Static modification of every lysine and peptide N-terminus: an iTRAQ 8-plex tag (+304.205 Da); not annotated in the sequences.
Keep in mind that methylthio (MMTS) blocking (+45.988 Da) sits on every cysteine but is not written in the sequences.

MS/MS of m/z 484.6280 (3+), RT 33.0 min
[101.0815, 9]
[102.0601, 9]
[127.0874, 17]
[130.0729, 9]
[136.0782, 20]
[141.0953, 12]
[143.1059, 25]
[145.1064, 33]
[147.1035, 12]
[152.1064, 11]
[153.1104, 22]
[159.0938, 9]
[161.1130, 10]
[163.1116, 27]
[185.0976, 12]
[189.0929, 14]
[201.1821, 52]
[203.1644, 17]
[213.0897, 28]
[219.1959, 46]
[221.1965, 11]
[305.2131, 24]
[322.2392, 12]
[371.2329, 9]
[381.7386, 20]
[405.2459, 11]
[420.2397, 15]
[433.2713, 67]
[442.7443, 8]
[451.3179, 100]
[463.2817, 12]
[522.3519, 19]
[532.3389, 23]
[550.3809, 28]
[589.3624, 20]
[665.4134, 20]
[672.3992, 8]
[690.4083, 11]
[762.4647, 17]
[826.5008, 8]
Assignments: y1 +K at 451.3179, y2 +V at 550.3809, y3 +D at 665.4134, y4 +P at 762.4647, y4^2 at 381.7386, b1 +Q at 433.2713, b2 +V at 532.3389, b3 +G at 589.3624, b4 +T at 690.4083, b4-H2O at 672.3992, cleaved tag at 305.2131
Putative IDs: {"QVGTPDVK": "secure, 99%"}
Calculated monoisotopic mass: 1450.8605 Da | Error: +1.1 ppm | Share of listed intensity explained: 40% | Stretches of unproven order: none

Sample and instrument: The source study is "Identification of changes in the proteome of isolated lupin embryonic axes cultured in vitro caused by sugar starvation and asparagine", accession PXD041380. Species in the dataset: Lupinus albus and Lupinus mutabilis. The study asks how sugar starvation and asparagine feeding change the proteome of lupin embryonic axes, with a focus on lipid breakdown, peroxisomes and autophagy. Embryonic axes of white lupin and Andean lupin were isolated from imbibed seeds and cultured for 96 h in the dark on Heller medium with or without 60 mM sucrose, each with or without 35 mM asparagine. Proteins were compared by multiplexed iTRAQ labelling in three independent experiments. Sample details: material: embryonic axes; time: 96 h in vitro culture; medium: Heller medium. Proteins were proteolysed with trypsin. Recorded on Q Exactive.